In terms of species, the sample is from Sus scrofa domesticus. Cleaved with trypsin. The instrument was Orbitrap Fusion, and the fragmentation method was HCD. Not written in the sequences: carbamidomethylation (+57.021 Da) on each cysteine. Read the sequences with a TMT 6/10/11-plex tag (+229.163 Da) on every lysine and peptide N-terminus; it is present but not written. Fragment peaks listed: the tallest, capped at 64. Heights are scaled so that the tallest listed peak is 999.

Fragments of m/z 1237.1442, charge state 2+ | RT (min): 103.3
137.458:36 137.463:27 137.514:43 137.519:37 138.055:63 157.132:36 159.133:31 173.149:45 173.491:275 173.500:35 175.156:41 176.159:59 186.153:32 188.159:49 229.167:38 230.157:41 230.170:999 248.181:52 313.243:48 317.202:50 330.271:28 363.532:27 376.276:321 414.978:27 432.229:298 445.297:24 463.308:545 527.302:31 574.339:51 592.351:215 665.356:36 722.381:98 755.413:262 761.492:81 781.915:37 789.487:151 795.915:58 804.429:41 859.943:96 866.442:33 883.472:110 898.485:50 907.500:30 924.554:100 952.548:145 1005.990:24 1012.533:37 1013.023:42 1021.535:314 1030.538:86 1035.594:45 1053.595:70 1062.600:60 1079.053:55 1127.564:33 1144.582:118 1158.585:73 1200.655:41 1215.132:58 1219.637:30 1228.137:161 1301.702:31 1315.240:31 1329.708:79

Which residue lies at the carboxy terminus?
Lysine, written K.

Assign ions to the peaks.
y1+: 376.276
y2+: 463.308
y3+: 592.351
y4+: 755.413
y5+: 883.472
y6+: 1030.538
y7+: 1144.582
y12++: 1021.535
y13++: 1079.053
b1+: 317.202
b2+: 432.229
b3+: 789.487
b4+: 952.548
b5+: 1053.595
b6+: 1200.655
b7+: 1329.708
b7++: 665.356
b8++: 722.381
b9++: 795.915
b10++: 859.943
b12++: 1005.990
y2-H2O+: 445.297
y3-H2O+: 574.339
y5-NH3+: 866.442
y6-H2O+: 1012.533
y7-NH3+: 1127.564
y12-NH3++: 1013.023
b5-H2O+: 1035.594
a3+: 761.492
a4+: 924.554
precursor-H2O++: 1228.137
whole tag: 230.170

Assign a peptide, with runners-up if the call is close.
1) SDKYTFENFQYESK 0.99

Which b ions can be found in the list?
b1, b2, b3, b4, b5, b6, b7, b8, b9, b10 and b12.

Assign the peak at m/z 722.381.
Ion: b8++. m/z: 722.381. Corresponds to the first 8 residues (SDKYTFEN), charge 2+.